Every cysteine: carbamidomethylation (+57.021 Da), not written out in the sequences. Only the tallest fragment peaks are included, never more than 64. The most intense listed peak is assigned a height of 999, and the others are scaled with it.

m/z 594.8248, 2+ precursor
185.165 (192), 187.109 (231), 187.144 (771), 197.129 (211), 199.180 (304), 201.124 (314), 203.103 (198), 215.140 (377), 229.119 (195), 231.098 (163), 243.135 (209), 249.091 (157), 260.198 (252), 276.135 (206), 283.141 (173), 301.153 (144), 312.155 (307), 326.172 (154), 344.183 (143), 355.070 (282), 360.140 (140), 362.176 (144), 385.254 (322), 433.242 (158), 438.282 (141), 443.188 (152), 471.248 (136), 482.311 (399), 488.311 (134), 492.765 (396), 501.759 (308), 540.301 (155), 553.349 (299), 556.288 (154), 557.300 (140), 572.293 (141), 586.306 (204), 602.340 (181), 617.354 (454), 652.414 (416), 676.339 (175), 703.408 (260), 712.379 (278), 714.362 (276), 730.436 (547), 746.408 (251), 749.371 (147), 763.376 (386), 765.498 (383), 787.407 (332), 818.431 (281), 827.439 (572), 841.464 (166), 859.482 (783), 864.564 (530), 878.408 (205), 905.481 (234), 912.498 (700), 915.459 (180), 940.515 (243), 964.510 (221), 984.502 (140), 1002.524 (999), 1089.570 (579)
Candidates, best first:
- VSE(+14.02)EIEDIIK 0.90
Modifications: methylation on E3
Formula: C52H89N11O20
Calculated monoisotopic mass: 1187.6285 Da
Mass error: +5.5 ppm
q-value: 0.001
Protein's organism: Homo sapiens
Residues whose order the peaks leave open: D7-I8, I9-K10
Assigned peaks:
- b2, 187.109
- y2, 260.198
- b3-H2O, 312.155
- int SE(+14.02)E, 360.140
- int IEDI, 471.248
- y4, 488.311
- y8-H2O 2+, 492.765
- b5, 572.293
- prec-NH3 2+, 586.306
- y5, 617.354
- y6, 730.436
- y7-H2O, 841.464
- y7, 859.482
- y9, 1089.570

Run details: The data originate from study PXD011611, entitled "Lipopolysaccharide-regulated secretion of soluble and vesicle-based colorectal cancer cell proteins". Sample source (organism): Homo sapiens. Experimental condition: health: colorectal cancer. The digestion used trypsin. Data were collected with HCD fragmentation on Q Exactive.